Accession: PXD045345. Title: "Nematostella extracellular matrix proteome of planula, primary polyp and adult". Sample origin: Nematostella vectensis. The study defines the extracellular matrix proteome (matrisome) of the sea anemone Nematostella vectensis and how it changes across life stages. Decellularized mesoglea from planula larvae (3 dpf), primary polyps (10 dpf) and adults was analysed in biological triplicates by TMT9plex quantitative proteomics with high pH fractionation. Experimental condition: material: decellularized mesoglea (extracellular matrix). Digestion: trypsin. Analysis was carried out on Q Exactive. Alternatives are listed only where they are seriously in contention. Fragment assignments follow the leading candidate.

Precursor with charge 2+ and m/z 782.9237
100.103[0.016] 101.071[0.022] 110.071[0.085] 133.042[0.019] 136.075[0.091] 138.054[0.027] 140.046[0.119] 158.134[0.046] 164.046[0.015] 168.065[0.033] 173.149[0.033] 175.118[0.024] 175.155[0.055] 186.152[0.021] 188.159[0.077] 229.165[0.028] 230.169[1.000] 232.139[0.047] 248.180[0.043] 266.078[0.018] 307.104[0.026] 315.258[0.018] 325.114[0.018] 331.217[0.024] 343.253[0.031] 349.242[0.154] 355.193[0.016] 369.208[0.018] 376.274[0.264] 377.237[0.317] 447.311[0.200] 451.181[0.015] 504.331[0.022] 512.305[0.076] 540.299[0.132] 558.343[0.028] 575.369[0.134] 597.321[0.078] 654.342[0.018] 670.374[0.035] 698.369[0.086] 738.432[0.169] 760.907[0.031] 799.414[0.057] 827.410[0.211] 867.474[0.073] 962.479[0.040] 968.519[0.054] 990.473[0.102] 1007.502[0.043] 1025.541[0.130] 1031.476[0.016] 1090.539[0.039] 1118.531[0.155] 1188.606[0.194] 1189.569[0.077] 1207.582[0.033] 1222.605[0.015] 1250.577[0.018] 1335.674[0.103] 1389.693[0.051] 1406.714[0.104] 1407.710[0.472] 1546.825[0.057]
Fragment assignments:
376.274,y1 +K(tmt)
447.311,y2 +A
575.369,y3 +Q
738.432,y4 +Y
867.474,y5 +E
968.519,y6 +T
1025.541,y7 +G
1188.606,y8 +Y
377.237,b1 +(tmt)-F
540.299,b2 +Y
597.321,b3 +G
698.369,b4 +T
827.410,b5 +E
990.473,b6 +Y
1118.531,b7 +Q
1189.569,b8 +A
558.343,y3-17
349.242,a1
512.305,a2
670.374,a4
799.414,a5
962.479,a6
1090.539,a7
451.181,YGTE internal
101.071,imm Q
136.075,imm Y
230.169,intact tag
Candidates: {"(tmt)-FYGTEYQAK(tmt)": 0.99}
Modifications: a TMT 6/10/11-plex tag on the N-terminus and a TMT 6/10/11-plex tag on K9; Chemical formula: C68[13C]8H111N13[15N]2O20; Mass error: -0.7 ppm; Matched intensity: 68%; Bond coverage: 8 of 8; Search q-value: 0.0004; Measured neutral mass: 1563.833 Da